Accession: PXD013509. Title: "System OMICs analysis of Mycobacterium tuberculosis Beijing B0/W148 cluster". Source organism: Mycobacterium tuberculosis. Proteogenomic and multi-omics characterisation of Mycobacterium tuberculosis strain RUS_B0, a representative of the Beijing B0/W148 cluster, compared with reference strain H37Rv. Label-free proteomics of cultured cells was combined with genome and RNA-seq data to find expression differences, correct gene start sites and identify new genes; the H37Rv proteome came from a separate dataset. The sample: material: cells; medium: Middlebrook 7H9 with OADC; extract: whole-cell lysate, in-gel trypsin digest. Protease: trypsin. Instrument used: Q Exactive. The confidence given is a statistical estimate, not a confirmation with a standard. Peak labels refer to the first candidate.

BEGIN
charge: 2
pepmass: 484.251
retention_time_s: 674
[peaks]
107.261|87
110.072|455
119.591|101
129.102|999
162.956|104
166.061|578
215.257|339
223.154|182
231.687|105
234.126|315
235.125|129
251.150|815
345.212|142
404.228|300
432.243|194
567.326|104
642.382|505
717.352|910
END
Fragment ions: 110.072: imm(H); 223.154: a2; 251.150: b2; 404.228: y4; 717.352: y7
Proposed sequence: IHPTDAASR
ID confidence: 90%
Modifications: none | Matched intensity: 42% | Bonds covered: 2 of 8 | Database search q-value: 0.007 | Order not shown by the fragments: I1-H2, P3-D5, A6-R9